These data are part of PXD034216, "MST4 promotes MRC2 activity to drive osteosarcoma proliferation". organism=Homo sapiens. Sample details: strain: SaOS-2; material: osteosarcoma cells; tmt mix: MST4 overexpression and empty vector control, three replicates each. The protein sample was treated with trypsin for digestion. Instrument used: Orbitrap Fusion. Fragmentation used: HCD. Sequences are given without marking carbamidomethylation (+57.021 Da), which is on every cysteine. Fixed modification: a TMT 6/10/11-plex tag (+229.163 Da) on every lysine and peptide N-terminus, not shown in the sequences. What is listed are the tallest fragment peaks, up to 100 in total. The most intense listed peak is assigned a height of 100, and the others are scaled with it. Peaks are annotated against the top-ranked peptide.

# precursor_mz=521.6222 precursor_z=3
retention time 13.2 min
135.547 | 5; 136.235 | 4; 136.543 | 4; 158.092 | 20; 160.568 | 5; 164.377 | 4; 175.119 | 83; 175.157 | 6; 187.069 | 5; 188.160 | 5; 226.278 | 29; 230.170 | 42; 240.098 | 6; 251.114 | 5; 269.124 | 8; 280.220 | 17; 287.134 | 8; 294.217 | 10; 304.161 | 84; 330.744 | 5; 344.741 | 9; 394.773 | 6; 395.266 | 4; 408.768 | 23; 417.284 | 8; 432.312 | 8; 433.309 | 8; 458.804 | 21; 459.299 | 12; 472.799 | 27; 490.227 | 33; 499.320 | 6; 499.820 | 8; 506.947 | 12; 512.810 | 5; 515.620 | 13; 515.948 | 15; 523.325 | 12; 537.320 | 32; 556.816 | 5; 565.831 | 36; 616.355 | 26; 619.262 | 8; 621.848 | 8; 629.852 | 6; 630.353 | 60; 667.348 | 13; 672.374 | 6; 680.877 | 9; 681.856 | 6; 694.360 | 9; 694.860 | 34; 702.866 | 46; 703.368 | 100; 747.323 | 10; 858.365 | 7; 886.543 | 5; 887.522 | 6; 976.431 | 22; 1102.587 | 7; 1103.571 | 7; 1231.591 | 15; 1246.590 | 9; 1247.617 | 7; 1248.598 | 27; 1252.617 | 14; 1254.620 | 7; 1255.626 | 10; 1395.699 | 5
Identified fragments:
- y1, 175.119
- y2, 304.161
- y4, 490.227
- y5, 619.262
- y6, 747.323
- y8, 976.431
- b1(2+), 294.217
- b2(2+), 344.741
- b3(2+), 408.768
- b4(2+), 472.799
- b5(2+), 537.320
- b6(2+), 565.831
- b7(2+), 630.353
- y1-NH3, 158.092
- y2-NH3, 287.134
- y7-NH3, 858.365
- prec-H2O(3+), 515.620
- prec-NH3(3+), 515.948
- EG internal, 187.069
- cleaved tag, 230.170
Putative IDs:
#1 KTQQEGEER, secure, 99%
Modified residues: only the fixed ones
Explained intensity: 48%
Protein's organism: Homo sapiens
Observed mass: 1561.845 Da
Order not fixed by the main ion series: none